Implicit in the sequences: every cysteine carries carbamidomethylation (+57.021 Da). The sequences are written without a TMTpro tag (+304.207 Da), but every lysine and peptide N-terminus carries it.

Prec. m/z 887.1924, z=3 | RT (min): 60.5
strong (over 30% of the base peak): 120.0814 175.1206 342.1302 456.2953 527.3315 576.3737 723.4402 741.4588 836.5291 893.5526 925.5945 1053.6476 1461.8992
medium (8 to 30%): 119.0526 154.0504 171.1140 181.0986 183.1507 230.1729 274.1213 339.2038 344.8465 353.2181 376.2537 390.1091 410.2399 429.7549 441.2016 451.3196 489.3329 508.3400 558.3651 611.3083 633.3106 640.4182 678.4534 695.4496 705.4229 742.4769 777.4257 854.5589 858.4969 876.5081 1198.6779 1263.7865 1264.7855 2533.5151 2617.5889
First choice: ALSFLGFSAPTPIQALTLAPAIR, probability 0.99
PTMs: only the fixed ones
Monoisotopic mass: 2658.5433 Da
Mass error: +4.5 ppm
Explained intensity: 66%
Cleavages seen: 16 of 22
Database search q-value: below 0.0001
Neutral mass: 2658.555 Da
Residues whose order the peaks leave open: F7-A9, P10-T11, P12-I13, P20-I22
Ions assigned:
120.0814 Imm-F
171.1140 int. LG
175.1206 y1
339.2038 int. PIQ
353.2181 int. LAPA
376.2537 b1
410.2399 int. PIQA
456.2953 y4
489.3329 b2
527.3315 y5
558.3651 b3-18
576.3737 b3
640.4182 y6
695.4496 a4
705.4229 b4-18
723.4402 b4
741.4588 y7
836.5291 b5
854.5589 y8
893.5526 b6
925.5945 y9
1053.6476 y10
1198.6779 b9
1263.7865 y12
1461.8992 y14

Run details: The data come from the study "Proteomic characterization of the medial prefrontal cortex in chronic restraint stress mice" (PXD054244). Sample organism: Mus musculus. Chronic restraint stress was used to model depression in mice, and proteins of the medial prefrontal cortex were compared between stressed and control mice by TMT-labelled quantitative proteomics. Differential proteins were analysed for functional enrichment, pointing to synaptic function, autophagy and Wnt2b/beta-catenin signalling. Conditions of this sample: material: medial prefrontal cortex. The sample was digested using trypsin. Source instrument: Orbitrap Fusion Lumos.